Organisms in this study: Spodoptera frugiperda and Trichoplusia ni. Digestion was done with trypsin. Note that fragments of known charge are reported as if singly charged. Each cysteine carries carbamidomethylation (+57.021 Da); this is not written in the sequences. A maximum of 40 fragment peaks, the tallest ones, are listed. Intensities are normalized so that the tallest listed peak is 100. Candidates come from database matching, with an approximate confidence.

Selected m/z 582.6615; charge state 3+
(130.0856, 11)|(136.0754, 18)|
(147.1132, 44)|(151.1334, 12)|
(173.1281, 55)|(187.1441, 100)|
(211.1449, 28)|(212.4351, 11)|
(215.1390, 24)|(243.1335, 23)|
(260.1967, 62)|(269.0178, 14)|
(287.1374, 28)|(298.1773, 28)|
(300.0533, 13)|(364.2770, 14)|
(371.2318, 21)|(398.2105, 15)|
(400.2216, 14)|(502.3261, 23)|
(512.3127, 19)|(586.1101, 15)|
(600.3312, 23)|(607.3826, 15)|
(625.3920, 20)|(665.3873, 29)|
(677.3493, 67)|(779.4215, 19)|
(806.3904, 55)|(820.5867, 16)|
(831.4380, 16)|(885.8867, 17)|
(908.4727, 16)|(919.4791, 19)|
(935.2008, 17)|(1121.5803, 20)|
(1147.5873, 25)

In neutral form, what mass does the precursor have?
In daltons, 1744.963, from (m/z − 1.00728) × 3.

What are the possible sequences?
1. TISPLIVDQNYIELK, 99%

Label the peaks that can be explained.
- 130.0856: y1-17
- 136.0754: imm Y
- 147.1132: y1
- 187.1441: a2
- 211.1449: internal PL
- 215.1390: b2
- 243.1335: internal IE
- 260.1967: y2
- 298.1773: internal ISP
- 371.2318: y3-18
- 502.3261: y4
- 512.3127: b5
- 607.3826: b6-18
- 625.3920: b6
- 665.3873: y5
- 779.4215: y6
- 1121.5803: y9

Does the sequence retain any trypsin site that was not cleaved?
It has none.

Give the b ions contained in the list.
b2, b5 and b6.

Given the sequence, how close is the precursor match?
From the calculated m/z, 582.6610, an error of +0.9 ppm follows.